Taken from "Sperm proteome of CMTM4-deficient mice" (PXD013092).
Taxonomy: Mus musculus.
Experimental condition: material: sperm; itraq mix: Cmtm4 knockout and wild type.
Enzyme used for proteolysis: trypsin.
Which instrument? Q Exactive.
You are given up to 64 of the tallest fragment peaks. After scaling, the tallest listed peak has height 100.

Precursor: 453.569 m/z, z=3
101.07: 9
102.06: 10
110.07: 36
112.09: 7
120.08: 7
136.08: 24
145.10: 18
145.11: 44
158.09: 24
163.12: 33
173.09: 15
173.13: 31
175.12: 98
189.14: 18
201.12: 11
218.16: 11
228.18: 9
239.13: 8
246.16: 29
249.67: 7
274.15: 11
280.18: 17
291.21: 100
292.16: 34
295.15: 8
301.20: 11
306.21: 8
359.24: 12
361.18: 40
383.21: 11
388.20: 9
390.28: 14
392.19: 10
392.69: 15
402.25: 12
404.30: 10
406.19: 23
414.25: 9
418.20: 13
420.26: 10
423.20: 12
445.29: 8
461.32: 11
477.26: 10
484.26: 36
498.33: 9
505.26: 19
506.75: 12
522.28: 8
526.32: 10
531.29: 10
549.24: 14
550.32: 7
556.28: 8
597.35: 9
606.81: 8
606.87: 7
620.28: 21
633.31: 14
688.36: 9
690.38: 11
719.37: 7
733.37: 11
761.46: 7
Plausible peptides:
  [+144.1021]-TC[+57.0215]VQEITAHR - 99%
Chemical formula: C53[13C]3H95N18[15N]O18S | Calculated mass: 1357.6894 Da | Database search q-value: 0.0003 | Precursor neutral mass: 1357.685 Da | Stretches of unproven order: A8-H9
Peak assignments:
101.07: 9 Q immonium
102.06: 10 E immonium
110.07: 36 H immonium
112.09: 7 R-17 immonium
120.08: 7 n/a
136.08: 24 n/a
145.10: 18 n/a
145.11: 44 tag ion
158.09: 24 y1-17
163.12: 33 n/a
173.09: 15 n/a
173.13: 31 n/a
175.12: 98 y1
189.14: 18 n/a
201.12: 11 n/a
218.16: 11 a1
228.18: 9 n/a
239.13: 8 n/a
246.16: 29 b1
249.67: 7 n/a
274.15: 11 n/a
280.18: 17 n/a
291.21: 100 n/a
292.16: 34 n/a
295.15: 8 y2-17
301.20: 11 n/a
306.21: 8 n/a
359.24: 12 n/a
361.18: 40 n/a
383.21: 11 y3
388.20: 9 n/a
390.28: 14 n/a
392.19: 10 n/a
392.69: 15 n/a
402.25: 12 n/a
404.30: 10 n/a
406.19: 23 b2
414.25: 9 n/a
418.20: 13 n/a
420.26: 10 n/a
423.20: 12 n/a
445.29: 8 n/a
461.32: 11 n/a
477.26: 10 y8^2+
484.26: 36 y4
498.33: 9 n/a
505.26: 19 b3
506.75: 12 n/a
522.28: 8 n/a
526.32: 10 n/a
531.29: 10 n/a
549.24: 14 n/a
550.32: 7 n/a
556.28: 8 n/a
597.35: 9 y5
606.81: 8 n/a
606.87: 7 n/a
620.28: 21 n/a
633.31: 14 b4
688.36: 9 n/a
690.38: 11 n/a
719.37: 7 n/a
733.37: 11 n/a
761.46: 7 n/a